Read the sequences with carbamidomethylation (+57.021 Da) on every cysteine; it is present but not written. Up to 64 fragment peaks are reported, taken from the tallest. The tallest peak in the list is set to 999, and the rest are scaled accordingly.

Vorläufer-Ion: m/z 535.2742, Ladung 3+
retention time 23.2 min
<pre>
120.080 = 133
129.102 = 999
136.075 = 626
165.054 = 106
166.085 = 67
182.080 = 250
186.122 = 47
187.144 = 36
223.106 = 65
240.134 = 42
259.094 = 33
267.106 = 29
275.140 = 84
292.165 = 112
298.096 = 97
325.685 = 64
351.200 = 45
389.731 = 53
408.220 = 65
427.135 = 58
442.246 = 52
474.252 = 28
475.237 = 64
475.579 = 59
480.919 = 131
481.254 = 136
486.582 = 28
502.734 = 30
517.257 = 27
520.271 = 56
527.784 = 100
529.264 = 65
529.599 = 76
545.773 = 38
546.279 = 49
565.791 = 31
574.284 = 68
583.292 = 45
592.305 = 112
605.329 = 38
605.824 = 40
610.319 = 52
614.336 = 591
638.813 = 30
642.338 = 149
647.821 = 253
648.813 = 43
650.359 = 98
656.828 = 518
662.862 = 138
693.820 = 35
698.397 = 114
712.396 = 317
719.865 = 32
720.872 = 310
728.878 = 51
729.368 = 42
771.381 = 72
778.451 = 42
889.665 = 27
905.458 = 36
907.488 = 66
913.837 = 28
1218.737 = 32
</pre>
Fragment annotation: 120.080 = immonium F, 136.075 = immonium Y, 166.085 = y1, 186.122 = internal KG, 223.106 = y2, 275.140 = b2-NH3, 292.165 = b2, 325.685 = y6²⁺, 351.200 = y3, 389.731 = y7²⁺, 408.220 = y4, 480.919 = y12³⁺, 481.254 = y12³⁺ M+1, 527.784 = y9²⁺, 529.264 = prec-H2O³⁺, 529.599 = prec-NH3³⁺, 592.305 = y10²⁺, 647.821 = y11-H2O²⁺, 650.359 = y6, 656.828 = y11²⁺, 719.865 = b12²⁺, 720.872 = y12²⁺, 778.451 = y7, 907.488 = y8
Candidates:
- YKEEFEKNKGKGF (99%)
PTMs: none
Monoisotopic mass: 1602.8042 Da
Source protein: LIM and SH3 domain protein 1 (LASP1, Q14847)
Organism: Homo sapiens

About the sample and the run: Sample: Homo sapiens. Peptide fragmentation: HCD.